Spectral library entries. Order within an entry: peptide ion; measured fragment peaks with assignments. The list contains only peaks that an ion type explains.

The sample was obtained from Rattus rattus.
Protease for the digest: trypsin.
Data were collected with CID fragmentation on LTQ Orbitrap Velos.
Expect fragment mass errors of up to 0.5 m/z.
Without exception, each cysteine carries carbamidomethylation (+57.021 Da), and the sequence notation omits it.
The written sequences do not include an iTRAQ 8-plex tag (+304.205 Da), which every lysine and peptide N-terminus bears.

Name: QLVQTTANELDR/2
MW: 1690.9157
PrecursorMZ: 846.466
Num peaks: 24
403.38 11 y3
433.37 100 b1
518.40 19 a2
546.42 73 b2
547.40 11 b2 13C
617.50 15 a3
645.51 69 b3
717.44 23 y6
773.62 42 b4
818.52 32 y7
819.54 14 y7 13C
874.63 12 b5
919.57 56 y8
920.56 20 y8 13C
1029.63 21 b7-NH3
1047.65 87 y9
1048.59 28 y9 13C
1146.66 89 y10
1147.69 42 y10 13C
1259.70 94 y11
1260.69 54 y11 13C
1289.71 14 b9
1517.87 33 b11
1518.80 26 b11 13C
Posterior probability: 0.99

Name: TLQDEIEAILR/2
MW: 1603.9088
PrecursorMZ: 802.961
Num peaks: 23
288.31 45 y2
472.42 30 y4
601.39 24 y5
629.51 13 b3-H2O
647.54 28 b3
714.55 25 y6
762.60 29 b4
825.66 12 y7-H2O
843.74 100 y7
873.57 13 b5-H2O
891.82 47 b5
892.73 12 b5 13C
958.74 30 y8
959.79 11 y8 13C
1068.64 16 y9-H2O
1086.93 15 y9
1115.76 13 b7-H2O
1133.79 18 b7
1199.79 78 y10
1200.93 28 y10 13C
1204.90 16 b8
1300.82 79 b9-NH3
1301.83 48 b9-NH3 13C
Posterior probability: 0.99